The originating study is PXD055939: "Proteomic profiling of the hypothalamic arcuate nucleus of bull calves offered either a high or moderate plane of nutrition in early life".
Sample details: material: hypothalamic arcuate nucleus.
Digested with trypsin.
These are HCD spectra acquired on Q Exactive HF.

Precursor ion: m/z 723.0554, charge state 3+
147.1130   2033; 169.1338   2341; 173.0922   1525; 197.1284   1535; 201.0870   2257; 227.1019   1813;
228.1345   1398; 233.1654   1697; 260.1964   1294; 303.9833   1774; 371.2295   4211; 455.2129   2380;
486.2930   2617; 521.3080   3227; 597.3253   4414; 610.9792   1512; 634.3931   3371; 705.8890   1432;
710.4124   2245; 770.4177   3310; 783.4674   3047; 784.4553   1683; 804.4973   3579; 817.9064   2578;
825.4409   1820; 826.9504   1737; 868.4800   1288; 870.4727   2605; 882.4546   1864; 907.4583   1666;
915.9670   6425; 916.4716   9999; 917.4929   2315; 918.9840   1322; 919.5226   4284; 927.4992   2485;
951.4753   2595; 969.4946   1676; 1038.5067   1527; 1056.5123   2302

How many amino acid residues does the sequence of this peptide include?
It contains 19 residues.

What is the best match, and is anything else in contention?
EALNSLEEEIQKPSIPLEK (98%)

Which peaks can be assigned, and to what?
y1 (147.1130) | a2 (173.0922) | b2 (201.0870) | y3-18 (371.2295) | y4 (486.2930) | y12^2+ (705.8890) | y13^2+ (770.4177) | y7 (783.4674) | y14^2+ (826.9504) | y15^2+ (870.4727) | y16-17^2+ (918.9840) | y16^2+ (927.4992)